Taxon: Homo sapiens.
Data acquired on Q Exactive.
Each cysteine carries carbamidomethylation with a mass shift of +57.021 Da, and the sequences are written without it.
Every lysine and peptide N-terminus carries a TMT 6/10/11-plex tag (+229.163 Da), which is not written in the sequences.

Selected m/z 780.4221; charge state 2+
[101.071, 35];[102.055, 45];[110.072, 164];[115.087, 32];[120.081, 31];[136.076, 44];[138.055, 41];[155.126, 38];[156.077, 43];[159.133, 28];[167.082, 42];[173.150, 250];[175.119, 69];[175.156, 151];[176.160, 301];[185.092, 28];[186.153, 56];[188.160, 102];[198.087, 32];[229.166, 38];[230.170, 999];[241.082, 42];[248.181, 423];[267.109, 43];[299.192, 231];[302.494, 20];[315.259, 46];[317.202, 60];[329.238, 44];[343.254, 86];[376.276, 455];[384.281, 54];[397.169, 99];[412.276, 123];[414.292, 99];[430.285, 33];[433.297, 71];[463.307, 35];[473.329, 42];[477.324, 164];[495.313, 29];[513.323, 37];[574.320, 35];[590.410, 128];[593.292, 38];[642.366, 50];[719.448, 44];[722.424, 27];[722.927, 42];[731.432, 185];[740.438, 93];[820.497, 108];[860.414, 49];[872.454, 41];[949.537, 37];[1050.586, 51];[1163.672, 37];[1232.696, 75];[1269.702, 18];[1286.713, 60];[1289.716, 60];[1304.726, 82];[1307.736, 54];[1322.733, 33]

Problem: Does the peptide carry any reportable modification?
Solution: Yes, this peptide has phosphorylation on S1.

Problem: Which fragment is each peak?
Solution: y1 +K 376.28 | y2 +T 477.32 | y3 +L 590.41 | y4 +E 719.45 | y5 +T 820.50 | y6 +E 949.54 | y7 +T 1050.59 | y8 +L 1163.67 | b1 +S[Phospho] 397.17 | b2-98 412.28 | b3-98 513.32 | b3-18 593.29 | b4-98 642.37 | b6-98 872.45 | parent-98^2 731.43 | Imm-E 102.06 | intact tag 230.17

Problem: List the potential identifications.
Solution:
1) S[Phospho]LTETELTK (99%)

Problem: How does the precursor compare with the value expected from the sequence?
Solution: The m/z calculates to 780.4203, so the error is +2.3 ppm.